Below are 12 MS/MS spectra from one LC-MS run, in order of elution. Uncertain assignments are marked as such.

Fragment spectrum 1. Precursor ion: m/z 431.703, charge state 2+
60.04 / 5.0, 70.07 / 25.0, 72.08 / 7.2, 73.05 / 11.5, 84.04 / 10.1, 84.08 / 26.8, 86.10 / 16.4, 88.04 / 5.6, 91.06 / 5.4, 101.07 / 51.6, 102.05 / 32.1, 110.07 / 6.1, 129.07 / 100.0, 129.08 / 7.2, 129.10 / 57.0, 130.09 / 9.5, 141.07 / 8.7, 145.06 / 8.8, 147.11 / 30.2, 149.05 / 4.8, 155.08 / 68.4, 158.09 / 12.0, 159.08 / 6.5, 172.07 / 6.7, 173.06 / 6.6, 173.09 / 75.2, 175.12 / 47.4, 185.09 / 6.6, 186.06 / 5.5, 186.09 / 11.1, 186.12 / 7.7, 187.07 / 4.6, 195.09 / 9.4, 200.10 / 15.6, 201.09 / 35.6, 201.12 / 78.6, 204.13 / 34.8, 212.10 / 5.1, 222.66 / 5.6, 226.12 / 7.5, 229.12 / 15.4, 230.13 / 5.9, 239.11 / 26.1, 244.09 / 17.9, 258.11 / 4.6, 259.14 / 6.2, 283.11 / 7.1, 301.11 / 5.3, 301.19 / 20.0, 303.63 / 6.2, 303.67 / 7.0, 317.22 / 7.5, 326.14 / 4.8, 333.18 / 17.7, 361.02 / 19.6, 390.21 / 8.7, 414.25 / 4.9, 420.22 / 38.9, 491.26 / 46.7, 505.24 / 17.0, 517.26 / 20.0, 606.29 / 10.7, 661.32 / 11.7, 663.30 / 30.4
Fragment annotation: 175.12 -> y1, 333.18 -> y3, 420.22 -> y4, 491.26 -> y5, 606.29 -> y6, 663.30 -> y7, 129.07 -> b2, 200.10 -> b3, 158.09 -> y1-NH3, 259.14 -> y2-NH3, 239.11 -> b4-H2O, 101.07 -> a2, 186.09 -> GAG internal, 244.09 -> AGD internal, 301.11 -> GAGD internal, 60.04 -> imm(S), 88.04 -> imm(D)
Sequences that fit:
1) AGAGDASGTR, 99%

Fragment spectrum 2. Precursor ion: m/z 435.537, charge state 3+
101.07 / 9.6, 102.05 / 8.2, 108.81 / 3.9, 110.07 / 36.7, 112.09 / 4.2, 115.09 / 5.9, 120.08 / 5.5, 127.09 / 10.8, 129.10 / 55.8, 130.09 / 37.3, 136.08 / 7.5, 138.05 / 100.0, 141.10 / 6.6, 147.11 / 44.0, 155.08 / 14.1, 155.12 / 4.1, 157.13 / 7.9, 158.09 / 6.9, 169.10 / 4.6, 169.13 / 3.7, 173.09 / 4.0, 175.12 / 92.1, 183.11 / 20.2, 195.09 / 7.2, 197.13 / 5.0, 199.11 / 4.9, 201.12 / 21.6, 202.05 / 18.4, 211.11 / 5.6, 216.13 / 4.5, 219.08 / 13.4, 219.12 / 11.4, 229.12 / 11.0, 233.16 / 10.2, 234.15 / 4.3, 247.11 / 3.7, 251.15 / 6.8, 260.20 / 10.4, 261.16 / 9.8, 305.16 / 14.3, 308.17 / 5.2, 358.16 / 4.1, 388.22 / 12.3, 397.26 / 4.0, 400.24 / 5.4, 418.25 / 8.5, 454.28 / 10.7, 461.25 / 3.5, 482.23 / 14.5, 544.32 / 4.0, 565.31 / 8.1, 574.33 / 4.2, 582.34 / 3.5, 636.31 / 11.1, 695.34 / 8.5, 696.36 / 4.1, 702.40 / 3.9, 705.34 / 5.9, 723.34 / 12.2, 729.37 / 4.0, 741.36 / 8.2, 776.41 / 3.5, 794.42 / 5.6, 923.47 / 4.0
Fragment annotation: 147.11 -> y1, 260.20 -> y2, 397.26 -> y3, 454.28 -> y4, 582.34 -> y5, 729.37 -> y6, 219.08 -> b2, 129.10 -> y1-H2O, 130.09 -> y1-NH3, 565.31 -> y5-NH3, 794.42 -> y7-CH4SO, 155.08 -> b2-CH4SO, 308.17 -> GHL internal, 358.16 -> VEE internal, 101.07 -> imm(Q), 102.05 -> imm(E), 110.07 -> imm(H)
Sequences that fit:
1) AM[Oxidation]VEEM[Oxidation]QGHLK, 99%

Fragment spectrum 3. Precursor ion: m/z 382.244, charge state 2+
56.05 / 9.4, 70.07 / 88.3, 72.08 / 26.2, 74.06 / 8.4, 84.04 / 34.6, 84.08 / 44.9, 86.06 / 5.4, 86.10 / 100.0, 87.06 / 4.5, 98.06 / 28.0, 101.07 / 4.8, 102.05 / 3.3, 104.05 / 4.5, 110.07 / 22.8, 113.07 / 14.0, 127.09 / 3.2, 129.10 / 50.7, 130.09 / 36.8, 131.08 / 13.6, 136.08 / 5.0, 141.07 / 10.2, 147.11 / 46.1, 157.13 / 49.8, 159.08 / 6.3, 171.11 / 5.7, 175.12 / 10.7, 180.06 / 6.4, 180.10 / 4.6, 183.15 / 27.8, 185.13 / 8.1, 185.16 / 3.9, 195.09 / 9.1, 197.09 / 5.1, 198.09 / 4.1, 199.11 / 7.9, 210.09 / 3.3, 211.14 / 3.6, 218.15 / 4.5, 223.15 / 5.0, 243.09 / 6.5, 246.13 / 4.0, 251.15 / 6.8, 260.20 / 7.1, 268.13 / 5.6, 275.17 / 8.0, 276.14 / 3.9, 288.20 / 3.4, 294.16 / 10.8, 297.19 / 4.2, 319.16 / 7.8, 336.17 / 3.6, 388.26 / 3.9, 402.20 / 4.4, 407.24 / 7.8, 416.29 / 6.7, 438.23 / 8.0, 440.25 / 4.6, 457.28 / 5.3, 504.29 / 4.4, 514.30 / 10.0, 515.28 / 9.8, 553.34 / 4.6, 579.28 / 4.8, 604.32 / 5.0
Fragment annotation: 147.11 -> y1, 260.20 -> y2, 416.29 -> y4, 553.34 -> y5, 211.14 -> b2, 504.29 -> b5, 129.10 -> y1-H2O, 130.09 -> y1-NH3, 183.15 -> a2, 195.09 -> HG internal, 223.15 -> LH-CO internal, 251.15 -> LH internal, 294.16 -> HGV internal, 407.24 -> LHGV internal, 70.07 -> imm(P), 72.08 -> imm(V), 84.08 -> imm(K-NH3), 86.10 -> imm(L/I), 110.07 -> imm(H)
Sequences that fit:
1) PLHGVLK, 60%

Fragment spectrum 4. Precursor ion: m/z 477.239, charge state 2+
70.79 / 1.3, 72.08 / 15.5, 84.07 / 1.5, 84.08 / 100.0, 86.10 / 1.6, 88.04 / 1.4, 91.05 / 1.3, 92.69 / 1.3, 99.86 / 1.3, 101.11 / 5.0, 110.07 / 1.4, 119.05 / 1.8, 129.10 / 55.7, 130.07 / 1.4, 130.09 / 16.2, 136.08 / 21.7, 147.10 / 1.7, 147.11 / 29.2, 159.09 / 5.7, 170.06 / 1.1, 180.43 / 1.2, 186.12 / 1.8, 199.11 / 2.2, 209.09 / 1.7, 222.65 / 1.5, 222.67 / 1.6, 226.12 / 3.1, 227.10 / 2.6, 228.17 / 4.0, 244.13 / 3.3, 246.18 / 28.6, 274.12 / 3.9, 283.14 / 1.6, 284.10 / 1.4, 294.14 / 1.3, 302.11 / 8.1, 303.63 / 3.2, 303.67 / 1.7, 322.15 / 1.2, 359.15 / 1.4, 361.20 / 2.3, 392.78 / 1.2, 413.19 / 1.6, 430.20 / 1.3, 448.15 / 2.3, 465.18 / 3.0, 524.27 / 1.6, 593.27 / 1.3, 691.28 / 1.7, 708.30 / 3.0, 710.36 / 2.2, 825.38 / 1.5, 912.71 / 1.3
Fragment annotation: 147.11 -> y1, 246.18 -> y2, 361.20 -> y3, 524.27 -> y4, 710.36 -> y5, 825.38 -> y6, 413.19 -> y6 2+, 244.13 -> b2, 430.20 -> b3, 593.27 -> b4, 708.30 -> b5, 129.10 -> y1-H2O, 130.09 -> y1-NH3, 228.17 -> y2-H2O, 226.12 -> b2-H2O, 227.10 -> b2-NH3, 691.28 -> b5-NH3, 101.11 -> a1, 274.12 -> DW-CO internal, 302.11 -> DW internal, 465.18 -> DWY internal, 72.08 -> imm(V), 84.08 -> imm(K-NH3), 88.04 -> imm(D), 136.08 -> imm(Y), 159.09 -> imm(W)
Sequences that fit:
1) KDWYDVK, 99%

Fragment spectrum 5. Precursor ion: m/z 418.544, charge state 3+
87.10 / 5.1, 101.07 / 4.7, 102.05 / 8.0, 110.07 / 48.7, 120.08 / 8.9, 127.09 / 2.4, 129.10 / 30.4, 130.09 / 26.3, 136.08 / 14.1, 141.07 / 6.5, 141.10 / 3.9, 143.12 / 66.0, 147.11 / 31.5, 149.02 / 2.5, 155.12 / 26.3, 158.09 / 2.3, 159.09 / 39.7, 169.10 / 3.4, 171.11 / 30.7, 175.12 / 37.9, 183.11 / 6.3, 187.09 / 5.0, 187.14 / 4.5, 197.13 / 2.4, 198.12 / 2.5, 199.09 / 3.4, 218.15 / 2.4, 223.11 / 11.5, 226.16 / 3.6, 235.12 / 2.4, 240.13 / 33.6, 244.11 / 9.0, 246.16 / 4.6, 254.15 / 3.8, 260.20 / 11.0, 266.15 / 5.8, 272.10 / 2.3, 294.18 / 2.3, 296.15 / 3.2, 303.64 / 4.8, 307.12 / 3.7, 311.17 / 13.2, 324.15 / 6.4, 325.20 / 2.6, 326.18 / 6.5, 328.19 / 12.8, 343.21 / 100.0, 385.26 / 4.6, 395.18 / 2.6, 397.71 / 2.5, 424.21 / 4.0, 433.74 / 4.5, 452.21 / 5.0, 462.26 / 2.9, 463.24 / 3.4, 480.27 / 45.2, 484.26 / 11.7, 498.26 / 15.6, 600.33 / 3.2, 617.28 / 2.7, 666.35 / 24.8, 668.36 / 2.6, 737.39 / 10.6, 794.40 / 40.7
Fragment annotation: 147.11 -> y1, 737.39 -> y7, 794.40 -> y8, 397.71 -> y8 2+, 129.10 -> y1-H2O, 130.09 -> y1-NH3, 187.09 -> y4-NH3 2+, 272.10 -> b3-H2O, 102.05 -> imm(E), 120.08 -> imm(F)
Sequences that fit:
1) MSAGLGFSLEGGK, 90%

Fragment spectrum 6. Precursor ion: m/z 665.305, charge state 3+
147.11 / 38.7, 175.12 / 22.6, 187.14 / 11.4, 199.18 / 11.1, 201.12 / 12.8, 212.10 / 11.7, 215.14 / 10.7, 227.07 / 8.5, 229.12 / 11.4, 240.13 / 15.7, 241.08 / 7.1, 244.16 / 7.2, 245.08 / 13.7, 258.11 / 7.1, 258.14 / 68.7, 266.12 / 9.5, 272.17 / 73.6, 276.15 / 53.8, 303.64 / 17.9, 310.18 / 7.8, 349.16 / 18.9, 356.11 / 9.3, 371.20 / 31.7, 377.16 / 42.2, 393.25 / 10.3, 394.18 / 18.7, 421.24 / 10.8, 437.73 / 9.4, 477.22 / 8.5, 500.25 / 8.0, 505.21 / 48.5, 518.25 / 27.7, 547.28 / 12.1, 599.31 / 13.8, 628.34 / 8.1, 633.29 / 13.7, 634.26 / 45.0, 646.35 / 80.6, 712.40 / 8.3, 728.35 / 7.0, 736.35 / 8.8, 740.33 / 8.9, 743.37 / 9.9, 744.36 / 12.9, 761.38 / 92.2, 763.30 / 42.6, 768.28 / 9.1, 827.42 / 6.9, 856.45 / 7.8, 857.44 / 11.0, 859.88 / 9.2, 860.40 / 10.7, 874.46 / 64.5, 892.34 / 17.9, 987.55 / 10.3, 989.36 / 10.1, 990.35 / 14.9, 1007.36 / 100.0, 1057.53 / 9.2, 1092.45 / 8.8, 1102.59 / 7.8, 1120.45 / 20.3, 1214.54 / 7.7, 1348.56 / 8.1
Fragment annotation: 147.11 -> y1, 276.15 -> y2, 547.28 -> y4, 646.35 -> y5, 761.38 -> y6, 874.46 -> y7, 437.73 -> y7 2+, 987.55 -> y8, 377.16 -> b3, 505.21 -> b4, 634.26 -> b5, 763.30 -> b6, 892.34 -> b7, 1007.36 -> b8, 1120.45 -> b9, 1348.56 -> b11, 859.88 -> b14 2+, 258.14 -> y2-H2O, 628.34 -> y5-H2O, 743.37 -> y6-H2O, 744.36 -> y6-NH3, 856.45 -> y7-H2O, 857.44 -> y7-NH3, 736.35 -> y12-H2O 2+, 989.36 -> b8-H2O, 990.35 -> b8-NH3, 212.10 -> a2, 349.16 -> a3, 477.22 -> a4, 1092.45 -> a9, 201.12 -> DI-CO internal, 227.07 -> ED-H2O internal, 229.12 -> DI internal, 245.08 -> ED internal, 266.12 -> QH internal, 371.20 -> DVR internal, 394.18 -> QHQ internal
Sequences that fit:
1) [Gln->pyro-Glu]-QQHQEEEDILDVRDEK, 99%

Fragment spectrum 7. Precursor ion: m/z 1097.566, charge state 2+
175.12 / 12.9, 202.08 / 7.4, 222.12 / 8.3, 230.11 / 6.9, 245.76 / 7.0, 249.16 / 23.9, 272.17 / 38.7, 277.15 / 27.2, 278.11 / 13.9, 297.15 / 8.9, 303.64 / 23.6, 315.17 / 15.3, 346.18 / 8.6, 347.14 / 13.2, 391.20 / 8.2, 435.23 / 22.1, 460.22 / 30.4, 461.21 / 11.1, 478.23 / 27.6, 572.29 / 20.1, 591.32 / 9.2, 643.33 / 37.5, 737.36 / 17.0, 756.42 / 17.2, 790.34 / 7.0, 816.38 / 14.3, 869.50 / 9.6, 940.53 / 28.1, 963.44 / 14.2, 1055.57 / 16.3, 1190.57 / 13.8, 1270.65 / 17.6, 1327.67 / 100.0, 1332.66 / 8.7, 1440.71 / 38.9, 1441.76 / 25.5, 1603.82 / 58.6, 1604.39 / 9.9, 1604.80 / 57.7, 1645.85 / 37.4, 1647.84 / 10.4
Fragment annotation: 175.12 -> y1, 272.17 -> y2, 435.23 -> y3, 572.29 -> y4, 643.33 -> y5, 756.42 -> y6, 869.50 -> y7, 940.53 -> y8, 1055.57 -> y9, 1270.65 -> y11, 1327.67 -> y12, 1603.82 -> y14, 277.15 -> b2, 391.20 -> b3, 478.23 -> b4, 591.32 -> b5, 460.22 -> b4-H2O, 461.21 -> b4-NH3, 737.36 -> b6-NH3, 1604.80 -> b15-H2O, 249.16 -> a2, 202.08 -> NS internal, 278.11 -> YN internal, 297.15 -> NSI-H2O internal, 315.17 -> NSI internal
Sequences that fit:
1) IYNSIYIGSQDALIAHYPR, 99%

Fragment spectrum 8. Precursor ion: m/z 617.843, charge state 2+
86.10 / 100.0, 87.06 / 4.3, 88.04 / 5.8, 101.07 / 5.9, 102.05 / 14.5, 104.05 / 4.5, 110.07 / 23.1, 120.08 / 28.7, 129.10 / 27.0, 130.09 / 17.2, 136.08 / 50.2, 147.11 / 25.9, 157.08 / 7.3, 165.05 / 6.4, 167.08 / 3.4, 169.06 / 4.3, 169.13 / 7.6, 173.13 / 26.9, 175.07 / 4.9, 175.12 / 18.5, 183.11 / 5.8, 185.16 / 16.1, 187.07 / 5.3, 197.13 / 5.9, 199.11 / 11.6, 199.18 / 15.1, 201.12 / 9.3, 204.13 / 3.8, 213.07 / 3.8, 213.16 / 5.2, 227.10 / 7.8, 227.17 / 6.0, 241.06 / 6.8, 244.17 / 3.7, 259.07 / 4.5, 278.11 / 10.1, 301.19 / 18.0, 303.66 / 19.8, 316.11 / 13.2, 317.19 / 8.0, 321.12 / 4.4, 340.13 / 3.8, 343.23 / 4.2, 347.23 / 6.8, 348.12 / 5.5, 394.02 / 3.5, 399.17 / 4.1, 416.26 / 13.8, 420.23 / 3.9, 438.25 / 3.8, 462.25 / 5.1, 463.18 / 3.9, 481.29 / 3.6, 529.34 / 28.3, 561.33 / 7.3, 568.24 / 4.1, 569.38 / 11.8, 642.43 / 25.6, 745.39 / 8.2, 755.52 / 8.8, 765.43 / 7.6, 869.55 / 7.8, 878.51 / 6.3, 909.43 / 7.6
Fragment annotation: 175.12 -> y1, 317.19 -> y3, 416.26 -> y4, 529.34 -> y5, 642.43 -> y6, 755.52 -> y7, 869.55 -> y8, 348.12 -> b3-H2O, 88.04 -> a1, 175.07 -> a2, 86.10 -> imm(L/I), 87.06 -> imm(N), 136.08 -> imm(Y)
Sequences that fit:
1) DSYNLLLVAAR, 99%

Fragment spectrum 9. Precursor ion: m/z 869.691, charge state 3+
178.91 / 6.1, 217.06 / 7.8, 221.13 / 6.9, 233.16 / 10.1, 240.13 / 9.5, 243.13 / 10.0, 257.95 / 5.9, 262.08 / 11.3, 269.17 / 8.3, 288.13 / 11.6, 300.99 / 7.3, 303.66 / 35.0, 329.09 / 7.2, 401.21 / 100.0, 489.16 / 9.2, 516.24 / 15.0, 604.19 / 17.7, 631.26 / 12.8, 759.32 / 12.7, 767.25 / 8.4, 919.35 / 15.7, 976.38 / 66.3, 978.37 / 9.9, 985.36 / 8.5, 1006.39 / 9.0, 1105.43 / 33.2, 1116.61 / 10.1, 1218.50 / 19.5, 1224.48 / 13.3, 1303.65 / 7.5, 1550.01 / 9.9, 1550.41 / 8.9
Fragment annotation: 401.21 -> y3, 516.24 -> y4, 631.26 -> y5, 759.32 -> y6, 919.35 -> y7, 976.38 -> y8, 1105.43 -> y9, 1218.50 -> y10, 985.36 -> b8, 1224.48 -> b11-H2O, 243.13 -> LE internal, 489.16 -> PEM[Oxidation]D internal, 604.19 -> PEM[Oxidation]DD internal, 767.25 -> PEM[Oxidation]DDY internal
Sequences that fit:
1) FAPEM[Oxidation]DDYVGTFLEGC[Carbamidomethyl]QDDPER, 90%

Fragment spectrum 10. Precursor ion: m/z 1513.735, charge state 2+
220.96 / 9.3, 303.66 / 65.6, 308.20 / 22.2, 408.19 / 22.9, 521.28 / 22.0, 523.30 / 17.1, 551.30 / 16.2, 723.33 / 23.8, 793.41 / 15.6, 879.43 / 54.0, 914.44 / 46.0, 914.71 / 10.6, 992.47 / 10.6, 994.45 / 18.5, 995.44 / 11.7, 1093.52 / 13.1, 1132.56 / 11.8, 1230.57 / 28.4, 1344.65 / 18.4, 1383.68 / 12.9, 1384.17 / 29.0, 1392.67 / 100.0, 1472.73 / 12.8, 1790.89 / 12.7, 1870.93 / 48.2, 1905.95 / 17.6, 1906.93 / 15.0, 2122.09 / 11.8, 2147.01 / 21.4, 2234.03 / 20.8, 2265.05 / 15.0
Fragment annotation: 408.19 -> y3, 521.28 -> y4, 723.33 -> y6, 879.43 -> y8, 994.45 -> y9, 1093.52 -> y10, 1230.57 -> y11, 1472.73 -> y13, 1870.93 -> y17, 2147.01 -> y19, 2234.03 -> y20, 1392.67 -> y25 2+, 793.41 -> b7, 1383.68 -> y25-H2O 2+, 1384.17 -> y25-NH3 2+, 308.20 -> PPL internal, 551.30 -> PPLGW internal
Sequences that fit:
1) IEPPLGWSFEPTTVELHVDGVSDIC[Carbamidomethyl]TK, 90%

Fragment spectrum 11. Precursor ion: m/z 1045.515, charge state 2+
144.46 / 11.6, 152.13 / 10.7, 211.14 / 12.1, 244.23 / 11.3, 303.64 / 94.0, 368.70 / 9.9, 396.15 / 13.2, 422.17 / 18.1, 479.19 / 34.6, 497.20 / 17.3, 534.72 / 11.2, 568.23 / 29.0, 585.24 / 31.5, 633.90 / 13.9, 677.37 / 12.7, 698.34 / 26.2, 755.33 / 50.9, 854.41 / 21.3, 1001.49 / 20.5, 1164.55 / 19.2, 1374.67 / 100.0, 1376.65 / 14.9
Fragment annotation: 422.17 -> y3, 585.24 -> y4, 755.33 -> y6, 854.41 -> y7, 1001.49 -> y8, 1164.55 -> y9, 1374.67 -> y11, 698.34 -> b8-H2O, 211.14 -> LP internal
Sequences that fit:
1) QSGGTTALPLYFVGLYC[Carbamidomethyl]DK, 90%

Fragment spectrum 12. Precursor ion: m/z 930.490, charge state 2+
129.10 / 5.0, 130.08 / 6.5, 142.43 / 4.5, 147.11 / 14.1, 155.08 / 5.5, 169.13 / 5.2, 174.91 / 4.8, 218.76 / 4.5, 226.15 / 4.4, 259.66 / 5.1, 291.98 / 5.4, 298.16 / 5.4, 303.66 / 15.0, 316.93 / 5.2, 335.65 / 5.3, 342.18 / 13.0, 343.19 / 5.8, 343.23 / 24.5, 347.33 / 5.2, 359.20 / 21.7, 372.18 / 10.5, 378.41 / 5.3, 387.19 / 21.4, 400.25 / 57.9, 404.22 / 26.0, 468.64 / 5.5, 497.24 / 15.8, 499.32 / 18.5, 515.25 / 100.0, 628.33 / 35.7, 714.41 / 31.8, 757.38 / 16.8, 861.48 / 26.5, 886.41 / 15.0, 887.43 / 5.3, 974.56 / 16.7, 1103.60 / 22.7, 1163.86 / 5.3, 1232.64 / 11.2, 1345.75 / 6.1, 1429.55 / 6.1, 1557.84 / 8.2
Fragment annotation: 861.48 -> y6, 974.56 -> y7, 1103.60 -> y8, 1232.64 -> y9, 628.33 -> b6, 886.41 -> b8, 372.18 -> EEL internal
Sequences that fit:
1) IDALNTEELRTLC[Carbamidomethyl]RR, 90%

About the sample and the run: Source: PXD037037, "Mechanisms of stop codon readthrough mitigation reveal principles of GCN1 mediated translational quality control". Species in the dataset: Caenorhabditis elegans and Homo sapiens. Proteolysis: trypsin. The fragmentation method was HCD, and the measurements were made on Q Exactive HF.